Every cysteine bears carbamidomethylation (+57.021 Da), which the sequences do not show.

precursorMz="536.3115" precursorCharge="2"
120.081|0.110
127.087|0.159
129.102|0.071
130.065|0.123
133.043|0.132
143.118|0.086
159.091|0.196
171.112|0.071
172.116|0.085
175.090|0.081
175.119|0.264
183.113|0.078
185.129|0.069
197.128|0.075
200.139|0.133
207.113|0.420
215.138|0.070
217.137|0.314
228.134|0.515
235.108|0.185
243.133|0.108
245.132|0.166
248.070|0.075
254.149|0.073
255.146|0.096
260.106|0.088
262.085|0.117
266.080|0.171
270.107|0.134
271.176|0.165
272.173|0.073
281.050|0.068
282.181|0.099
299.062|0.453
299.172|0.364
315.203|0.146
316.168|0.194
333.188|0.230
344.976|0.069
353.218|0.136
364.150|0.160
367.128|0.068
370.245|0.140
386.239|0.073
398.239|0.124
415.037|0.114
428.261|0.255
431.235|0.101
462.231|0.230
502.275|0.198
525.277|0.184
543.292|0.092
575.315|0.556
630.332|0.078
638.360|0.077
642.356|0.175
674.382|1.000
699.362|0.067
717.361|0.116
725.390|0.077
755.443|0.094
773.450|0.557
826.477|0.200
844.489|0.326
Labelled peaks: 175.119: y1 +R, 333.188: y3 +SA, 462.231: y4 +E, 575.315: y5 +L, 674.382: y6 +V, 773.450: y7 +V, 844.489: y8 +A, 228.134: b3 +GGL, 299.172: b4 +A, 398.239: b5 +V, 755.443: y7-H2O, 200.139: a3, 271.176: a4, 370.245: a5, 143.118: internal-GL-CO, 171.112: internal-GL, 185.129: internal-LA, 215.138: internal-LE-CO, 243.133: internal-LE
Interpretation: GGLAVVLESAR (prob. 0.99)
Intensity explained: 45% | Backbone bonds with an ion: 7 of 10 | Protein's organism: Mycobacterium tuberculosis

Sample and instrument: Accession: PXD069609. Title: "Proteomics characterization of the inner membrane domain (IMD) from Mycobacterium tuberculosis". Sample species: Mycobacterium tuberculosis TBR27. Membrane domains of Mycobacterium tuberculosis were separated by sucrose density gradient into the inner membrane domain (IMD) and the conventional plasma membrane-cell wall fraction (PM-CW). Proteomes were compared in biological triplicates. A separate IP experiment used PyrD-HA to purify IMD vesicles, with wild-type as negative control. Protease: trypsin. Measured on Q Exactive.